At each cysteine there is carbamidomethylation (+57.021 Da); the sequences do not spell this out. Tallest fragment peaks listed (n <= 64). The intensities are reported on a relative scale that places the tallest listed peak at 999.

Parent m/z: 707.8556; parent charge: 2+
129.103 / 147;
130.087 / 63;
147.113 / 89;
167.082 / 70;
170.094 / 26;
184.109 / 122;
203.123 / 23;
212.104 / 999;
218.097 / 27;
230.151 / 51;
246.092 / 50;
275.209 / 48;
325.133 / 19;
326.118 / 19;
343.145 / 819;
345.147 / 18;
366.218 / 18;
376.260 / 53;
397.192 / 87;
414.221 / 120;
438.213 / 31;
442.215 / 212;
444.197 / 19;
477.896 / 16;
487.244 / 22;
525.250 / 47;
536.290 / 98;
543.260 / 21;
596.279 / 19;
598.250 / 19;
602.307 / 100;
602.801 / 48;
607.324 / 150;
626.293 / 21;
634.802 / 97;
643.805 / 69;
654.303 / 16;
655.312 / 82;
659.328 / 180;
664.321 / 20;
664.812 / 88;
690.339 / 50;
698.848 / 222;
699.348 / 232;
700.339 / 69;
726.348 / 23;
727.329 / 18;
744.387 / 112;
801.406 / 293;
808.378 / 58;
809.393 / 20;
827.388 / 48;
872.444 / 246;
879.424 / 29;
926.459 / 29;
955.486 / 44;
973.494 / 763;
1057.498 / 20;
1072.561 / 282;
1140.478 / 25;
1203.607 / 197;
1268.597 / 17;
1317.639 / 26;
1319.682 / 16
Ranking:
1. PNMVTAGHACTKK, secure, 99%
Modifications: only the fixed ones
Molecular formula: C58H99N19O18S2
Mass error: +7.7 ppm
Explained intensity: 86%
Bond coverage: 12 of 12
Protein match: Fructose-bisphosphate aldolase B (ALDOB, P05062)
Position in protein: 231-243
Measured neutral mass: 1413.697 Da
Order not shown by the fragments: none
Annotated peaks:
147.113: y1
275.209: y2
376.260: y3
536.290: y4
607.324: y5
744.387: y6
801.406: y7
872.444: y8
973.494: y9
487.244: y9(2+)
1072.561: y10
1203.607: y11
602.307: y11(2+)
1317.639: y12
659.328: y12(2+)
212.104: b2
343.145: b3
442.215: b4
543.260: b5
808.378: b8
879.424: b9
1268.597: b12
634.802: b12(2+)
129.103: y1-H2O
130.087: y1-NH3
955.486: y9-H2O
325.133: b3-H2O
326.118: b3-NH3
525.250: b5-H2O
654.303: b7-NH3
626.293: b12-NH3(2+)
184.109: a2
414.221: a4
698.848: precursor-H2O(2+)
699.348: precursor-NH3(2+)
218.097: internal-NM-CO
230.151: internal-TK
246.092: internal-NM

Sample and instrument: Biological source: Homo sapiens. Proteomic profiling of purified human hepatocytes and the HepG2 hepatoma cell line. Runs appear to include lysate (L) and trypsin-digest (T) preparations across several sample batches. The sample: method: Q Exactive, LC-MS/MS. Proteolytic enzyme: trypsin. Fragmented using HCD.